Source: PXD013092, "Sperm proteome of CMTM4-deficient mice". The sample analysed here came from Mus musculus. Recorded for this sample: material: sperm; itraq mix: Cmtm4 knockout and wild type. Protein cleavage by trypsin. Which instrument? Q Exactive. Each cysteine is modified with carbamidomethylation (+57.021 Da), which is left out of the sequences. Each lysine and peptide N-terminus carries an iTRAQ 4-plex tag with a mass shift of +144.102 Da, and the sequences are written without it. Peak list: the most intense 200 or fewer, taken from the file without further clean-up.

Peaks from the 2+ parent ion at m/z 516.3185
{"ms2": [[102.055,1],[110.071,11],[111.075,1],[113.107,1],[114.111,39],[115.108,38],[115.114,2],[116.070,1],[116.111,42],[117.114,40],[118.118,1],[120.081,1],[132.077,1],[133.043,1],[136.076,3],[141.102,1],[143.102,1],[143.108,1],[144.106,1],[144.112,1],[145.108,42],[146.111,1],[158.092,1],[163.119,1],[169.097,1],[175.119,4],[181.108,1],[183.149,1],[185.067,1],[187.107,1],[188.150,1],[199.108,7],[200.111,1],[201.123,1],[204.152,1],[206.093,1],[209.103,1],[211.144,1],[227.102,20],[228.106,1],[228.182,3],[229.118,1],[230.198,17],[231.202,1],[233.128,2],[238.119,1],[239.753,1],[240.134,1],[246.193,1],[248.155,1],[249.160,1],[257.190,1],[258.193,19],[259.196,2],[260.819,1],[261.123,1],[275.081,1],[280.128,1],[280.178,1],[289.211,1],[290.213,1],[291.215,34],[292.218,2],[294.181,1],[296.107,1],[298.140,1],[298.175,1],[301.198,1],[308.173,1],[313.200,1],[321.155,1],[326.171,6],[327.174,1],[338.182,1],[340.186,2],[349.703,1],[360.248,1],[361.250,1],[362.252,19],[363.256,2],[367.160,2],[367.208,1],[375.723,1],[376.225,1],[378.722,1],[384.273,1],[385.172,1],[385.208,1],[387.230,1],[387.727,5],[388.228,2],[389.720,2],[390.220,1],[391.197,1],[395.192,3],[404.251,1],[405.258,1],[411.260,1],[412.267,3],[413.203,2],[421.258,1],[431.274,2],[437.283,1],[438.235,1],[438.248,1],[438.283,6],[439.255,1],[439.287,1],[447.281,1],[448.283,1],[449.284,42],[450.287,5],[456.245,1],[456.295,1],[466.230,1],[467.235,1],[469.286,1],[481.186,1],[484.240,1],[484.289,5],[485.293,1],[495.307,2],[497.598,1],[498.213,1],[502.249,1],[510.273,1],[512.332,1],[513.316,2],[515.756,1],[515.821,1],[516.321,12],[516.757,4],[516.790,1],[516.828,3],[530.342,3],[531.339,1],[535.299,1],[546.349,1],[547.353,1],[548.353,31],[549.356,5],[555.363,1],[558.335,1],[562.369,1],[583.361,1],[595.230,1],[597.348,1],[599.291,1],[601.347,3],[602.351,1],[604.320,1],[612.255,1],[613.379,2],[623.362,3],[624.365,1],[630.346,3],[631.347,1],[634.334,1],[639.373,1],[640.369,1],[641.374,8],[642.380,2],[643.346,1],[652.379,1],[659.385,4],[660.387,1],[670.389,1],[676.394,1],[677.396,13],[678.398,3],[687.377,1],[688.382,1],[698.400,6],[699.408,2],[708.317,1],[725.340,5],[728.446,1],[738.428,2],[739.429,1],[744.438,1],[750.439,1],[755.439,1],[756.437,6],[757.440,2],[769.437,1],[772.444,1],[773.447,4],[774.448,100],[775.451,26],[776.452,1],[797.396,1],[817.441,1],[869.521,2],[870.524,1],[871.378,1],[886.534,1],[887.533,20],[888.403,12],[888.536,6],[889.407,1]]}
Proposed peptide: LPEVSAK (confidence 0.99)
Modifications: only the fixed ones | Theoretical neutral mass: 1030.6266 Da | Mass error: -4.1 ppm | Explained intensity: 75% | Bond coverage: 6 of 6 | Measured neutral mass: 1030.622 Da
Peak annotations: 102.055 = immonium E, 114.111 = reporter ion, 115.108 = reporter ion, 115.114 = reporter ion, 116.111 = reporter ion, 117.114 = reporter ion, 118.118 = reporter ion 13C, 145.108 = cleaved tag, 146.111 = cleaved tag 13C, 169.097 = VS-H2O internal, 187.107 = VS internal, 199.108 = PE-CO internal, 200.111 = PE-CO internal 13C, 201.123 = EV-CO internal, 227.102 = PE internal, 228.106 = PE internal 13C, 229.118 = EV internal, 230.198 = a1, 231.202 = a1 13C, 258.193 = b1, 259.196 = b1 13C, 291.215 = y1, 292.218 = y1 13C, 326.171 = PEV internal, 327.174 = PEV internal 13C, 362.252 = y2, 363.256 = y2 13C, 378.722 = y6-H2O++, 387.727 = y6++, 388.228 = y6++ 13C, 413.203 = PEVS internal, 431.274 = y3-H2O, 449.284 = y3, 450.287 = y3 13C, 456.295 = a3, 484.240 = PEVSA internal, 484.289 = b3, 485.293 = b3 13C, 516.321 = prec++, 530.342 = y4-H2O, 548.353 = y4, 549.356 = y4 13C, 555.363 = a4, 583.361 = b4, 652.379 = b5-H2O, 659.385 = y5-H2O, 660.387 = y5-H2O 13C, 670.389 = b5, 677.396 = y5, 678.398 = y5 13C, 756.437 = y6-H2O, 757.440 = y6-H2O 13C, 774.448 = y6, 775.451 = y6 13C, 776.452 = y6 13C2